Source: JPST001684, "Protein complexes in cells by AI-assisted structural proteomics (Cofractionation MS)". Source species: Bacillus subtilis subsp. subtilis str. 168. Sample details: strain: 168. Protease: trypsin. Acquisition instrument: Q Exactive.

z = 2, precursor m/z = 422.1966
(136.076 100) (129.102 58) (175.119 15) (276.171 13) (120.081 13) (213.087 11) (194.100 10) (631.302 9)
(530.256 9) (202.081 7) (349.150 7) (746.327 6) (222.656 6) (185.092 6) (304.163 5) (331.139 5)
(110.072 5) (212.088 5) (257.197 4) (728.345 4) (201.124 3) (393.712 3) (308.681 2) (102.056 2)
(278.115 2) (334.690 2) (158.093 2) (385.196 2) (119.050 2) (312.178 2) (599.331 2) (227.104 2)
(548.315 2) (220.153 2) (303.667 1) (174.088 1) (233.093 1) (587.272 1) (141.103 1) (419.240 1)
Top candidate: PDTPEER
Confidence: high
Mods: none
Formula: C34H54N10O15
Calculated monoisotopic mass: 842.3770 Da
Precursor error: +1.9 ppm
Share of listed intensity explained: 20%
Protein match: Surfactin synthase subunit 2 (srfAB, Q04747)
Observed mass: 842.379 Da
Cleavage: one end was not made by the enzyme
Fragment annotation:
* 175.119 = y1
* 304.163 = y2
* 530.256 = y4
* 631.302 = y5
* 746.327 = y6
* 213.087 = b2
* 158.093 = y1-17
* 185.092 = a2
* 102.056 = Imm-E